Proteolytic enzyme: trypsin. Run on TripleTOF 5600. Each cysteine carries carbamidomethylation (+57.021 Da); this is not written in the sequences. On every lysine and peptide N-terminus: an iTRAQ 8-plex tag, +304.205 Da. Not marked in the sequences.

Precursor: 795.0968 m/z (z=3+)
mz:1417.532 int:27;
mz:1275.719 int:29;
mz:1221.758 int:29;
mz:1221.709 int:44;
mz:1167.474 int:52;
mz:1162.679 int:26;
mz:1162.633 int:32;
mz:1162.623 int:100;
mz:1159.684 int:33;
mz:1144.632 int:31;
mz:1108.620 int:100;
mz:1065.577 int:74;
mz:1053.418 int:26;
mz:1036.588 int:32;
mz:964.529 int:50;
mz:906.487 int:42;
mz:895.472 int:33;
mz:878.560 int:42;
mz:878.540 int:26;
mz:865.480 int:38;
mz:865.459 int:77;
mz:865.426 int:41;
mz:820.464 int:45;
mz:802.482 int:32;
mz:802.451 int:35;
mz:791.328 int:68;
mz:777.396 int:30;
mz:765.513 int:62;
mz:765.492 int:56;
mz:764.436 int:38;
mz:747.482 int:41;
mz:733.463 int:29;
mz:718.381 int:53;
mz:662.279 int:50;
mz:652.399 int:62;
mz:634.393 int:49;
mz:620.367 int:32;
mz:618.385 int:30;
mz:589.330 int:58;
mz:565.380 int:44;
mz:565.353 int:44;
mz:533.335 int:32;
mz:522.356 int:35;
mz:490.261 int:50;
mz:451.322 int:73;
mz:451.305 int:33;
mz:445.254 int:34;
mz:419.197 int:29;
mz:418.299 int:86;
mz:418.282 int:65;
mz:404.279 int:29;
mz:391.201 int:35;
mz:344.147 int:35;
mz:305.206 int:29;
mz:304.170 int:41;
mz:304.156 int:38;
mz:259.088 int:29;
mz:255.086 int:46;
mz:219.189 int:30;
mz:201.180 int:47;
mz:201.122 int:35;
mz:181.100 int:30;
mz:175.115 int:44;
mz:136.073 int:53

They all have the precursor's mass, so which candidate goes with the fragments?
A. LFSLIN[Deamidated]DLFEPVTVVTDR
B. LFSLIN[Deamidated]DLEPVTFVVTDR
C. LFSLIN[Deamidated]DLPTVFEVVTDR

C = LFSLIN[Deamidated]DLPTVFEVVTDR. b and y ions matched in the spectrum: 11 for A, 11 for B and 14 for C.

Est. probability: 95%
Assigned peaks: 1162.623 = y10 | 1108.620 = b7 | 418.299 = b1 | 1065.577 = y9 | 652.399 = b3 | 589.330 = y5 | 765.492 = b4 | 718.381 = y6 | 490.261 = y4 | 634.393 = b3-H2O | 1221.709 = b8 | 878.560 = b5 | 865.426 = y7 | 747.482 = b4-H2O | 344.147 = internal-IN[Deamidated]D | 391.201 = y3 | 1275.719 = y11